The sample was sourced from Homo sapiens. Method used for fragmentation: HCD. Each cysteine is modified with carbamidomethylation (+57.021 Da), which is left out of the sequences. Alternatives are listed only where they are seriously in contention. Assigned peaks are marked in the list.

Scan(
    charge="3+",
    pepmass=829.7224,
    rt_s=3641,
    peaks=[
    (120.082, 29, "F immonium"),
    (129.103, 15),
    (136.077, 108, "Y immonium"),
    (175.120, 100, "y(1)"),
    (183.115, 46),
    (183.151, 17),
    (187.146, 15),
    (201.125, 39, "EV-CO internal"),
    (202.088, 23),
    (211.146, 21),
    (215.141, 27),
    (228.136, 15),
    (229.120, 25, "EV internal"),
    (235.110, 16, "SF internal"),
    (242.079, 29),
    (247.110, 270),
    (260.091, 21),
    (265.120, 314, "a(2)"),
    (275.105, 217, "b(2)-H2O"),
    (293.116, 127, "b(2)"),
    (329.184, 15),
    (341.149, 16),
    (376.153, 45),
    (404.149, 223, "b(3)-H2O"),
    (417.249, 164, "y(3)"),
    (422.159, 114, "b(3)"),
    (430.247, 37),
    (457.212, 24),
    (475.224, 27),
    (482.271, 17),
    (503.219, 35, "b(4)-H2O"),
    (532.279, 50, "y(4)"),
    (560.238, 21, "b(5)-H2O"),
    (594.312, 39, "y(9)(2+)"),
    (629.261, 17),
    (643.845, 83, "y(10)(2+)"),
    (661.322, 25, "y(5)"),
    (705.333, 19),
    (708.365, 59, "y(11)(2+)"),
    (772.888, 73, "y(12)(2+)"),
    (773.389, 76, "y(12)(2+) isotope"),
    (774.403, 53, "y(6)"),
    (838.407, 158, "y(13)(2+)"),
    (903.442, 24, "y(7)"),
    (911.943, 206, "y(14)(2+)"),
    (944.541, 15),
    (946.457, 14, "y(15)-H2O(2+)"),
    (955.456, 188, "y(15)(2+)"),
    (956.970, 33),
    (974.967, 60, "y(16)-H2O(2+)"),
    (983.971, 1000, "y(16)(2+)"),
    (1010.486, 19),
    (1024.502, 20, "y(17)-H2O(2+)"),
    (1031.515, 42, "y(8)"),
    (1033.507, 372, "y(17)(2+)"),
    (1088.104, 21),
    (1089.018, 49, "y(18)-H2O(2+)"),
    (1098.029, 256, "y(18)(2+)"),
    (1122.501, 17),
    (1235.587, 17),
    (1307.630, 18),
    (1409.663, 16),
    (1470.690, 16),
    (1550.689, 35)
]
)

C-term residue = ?
Arginine, symbol R.

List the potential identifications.
EYEVGSFMEEVRQELEDLER, confident

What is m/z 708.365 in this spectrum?
The ion y(11)(2+) gives the peak at m/z 708.365; it corresponds to the last 11 residues (EVRQELEDLER), charge 2+.

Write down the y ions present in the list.
y1, y3, y4, y5, y6, y7, y8, y9, y10, y11, y12, y13, y14, y15, y16, y17 and y18.

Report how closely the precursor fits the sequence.
The calculated m/z equals 829.7163; accordingly, the error equals +7.3 ppm.

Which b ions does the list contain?
b2 and b3.